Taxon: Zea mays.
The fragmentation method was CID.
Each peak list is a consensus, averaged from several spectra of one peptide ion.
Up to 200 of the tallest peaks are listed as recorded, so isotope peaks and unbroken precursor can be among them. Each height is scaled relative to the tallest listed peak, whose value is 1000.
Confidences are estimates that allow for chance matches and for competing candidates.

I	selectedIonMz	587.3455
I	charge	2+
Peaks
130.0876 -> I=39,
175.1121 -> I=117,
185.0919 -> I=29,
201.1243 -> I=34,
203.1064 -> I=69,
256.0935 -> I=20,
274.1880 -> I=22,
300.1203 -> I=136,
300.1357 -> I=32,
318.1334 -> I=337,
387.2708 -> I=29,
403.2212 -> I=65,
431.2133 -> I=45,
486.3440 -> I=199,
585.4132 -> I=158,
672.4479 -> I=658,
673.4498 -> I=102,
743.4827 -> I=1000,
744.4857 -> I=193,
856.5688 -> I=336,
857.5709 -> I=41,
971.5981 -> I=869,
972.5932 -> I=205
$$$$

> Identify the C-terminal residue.
Arginine, i.e. R.

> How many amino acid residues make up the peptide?
Its length is 11 residues.

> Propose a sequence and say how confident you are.
1. TTDIASVVLVR: 0.99

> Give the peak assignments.
| m/z | ion |
|---|---|
| 743.4827 | y7 |
| 971.5981 | y9 |
| 672.4479 | y6 |
| 318.1334 | b3 |
| 856.5688 | y8 |
| 972.5932 | y9 iso1 |
| 486.3440 | y4 |
| 744.4857 | y7 iso1 |
| 585.4132 | y5 |
| 300.1203 | b3-18 |
| 175.1121 | a2 |
| 673.4498 | y6 iso1 |
| 203.1064 | b2 |
| 403.2212 | a4 |
| 431.2133 | b4 |
| 857.5709 | y8 iso1 |
| 185.0919 | b2-18 |
| 387.2708 | y3 |
| 274.1880 | y2 |

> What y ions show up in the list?
y2, y3, y4, y5, y6, y7, y8 and y9.

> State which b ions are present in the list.
b2, b3 and b4.

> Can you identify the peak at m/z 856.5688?
mz=856.5688; ion=y8; description=the last 8 residues (IASVVLVR), charge 1+